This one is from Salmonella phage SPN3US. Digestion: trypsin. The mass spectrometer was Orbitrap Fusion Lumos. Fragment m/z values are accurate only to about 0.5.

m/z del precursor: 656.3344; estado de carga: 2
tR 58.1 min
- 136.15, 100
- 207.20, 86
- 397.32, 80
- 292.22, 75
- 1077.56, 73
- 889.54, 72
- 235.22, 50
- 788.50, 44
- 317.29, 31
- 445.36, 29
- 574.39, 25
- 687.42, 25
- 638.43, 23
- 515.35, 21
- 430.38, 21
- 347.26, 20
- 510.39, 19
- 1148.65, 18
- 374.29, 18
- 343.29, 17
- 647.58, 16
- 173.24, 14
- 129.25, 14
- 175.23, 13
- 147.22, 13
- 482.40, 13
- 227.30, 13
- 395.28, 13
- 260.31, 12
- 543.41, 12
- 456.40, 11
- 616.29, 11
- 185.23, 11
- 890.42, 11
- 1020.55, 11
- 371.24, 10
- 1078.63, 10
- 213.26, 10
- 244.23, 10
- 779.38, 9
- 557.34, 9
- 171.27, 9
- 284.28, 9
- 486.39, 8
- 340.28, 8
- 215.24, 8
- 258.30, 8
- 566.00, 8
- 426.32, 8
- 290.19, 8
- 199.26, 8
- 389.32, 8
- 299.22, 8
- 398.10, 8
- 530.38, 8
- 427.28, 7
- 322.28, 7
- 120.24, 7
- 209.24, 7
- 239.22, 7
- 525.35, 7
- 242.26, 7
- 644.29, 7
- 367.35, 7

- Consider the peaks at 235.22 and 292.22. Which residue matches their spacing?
  Difference 57.00, in line with glycine (G) (residue mass 57.02).

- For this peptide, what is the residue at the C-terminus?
  K, that is, lysine.

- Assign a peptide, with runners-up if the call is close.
  YAGMTTLEAGGIK - 99%

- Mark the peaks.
  y1-H2O+ at 129.25; y1+ at 147.22; a2+ at 207.20; b2+ at 235.22; y2-H2O+ at 242.26; y2+ at 260.31; b3+ at 292.22; y3-H2O+ at 299.22; y3+ at 317.29; y4+ at 374.29; a4+ at 395.28; y5+ at 445.36; y11-H2O++ at 530.38; y6-NH3+ at 557.34; y12-H2O++ at 566.00; y6+ at 574.39; precursor-H2O++ at 647.58; y7+ at 687.42; y8+ at 788.50; y9+ at 889.54; y9+ 13C at 890.42; y10+ at 1020.55; y11+ at 1077.56; y11+ 13C at 1078.63; y12+ at 1148.65

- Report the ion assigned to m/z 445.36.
  The peak at m/z 445.36 comes from y5+, that is, the last 5 residues (AGGIK), charge 1+.

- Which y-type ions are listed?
  y1, y2, y3, y4, y5, y6, y7, y8, y9, y10, y11 and y12.

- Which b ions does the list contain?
  b2 and b3.

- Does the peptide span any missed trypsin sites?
  Missed cleavages: none.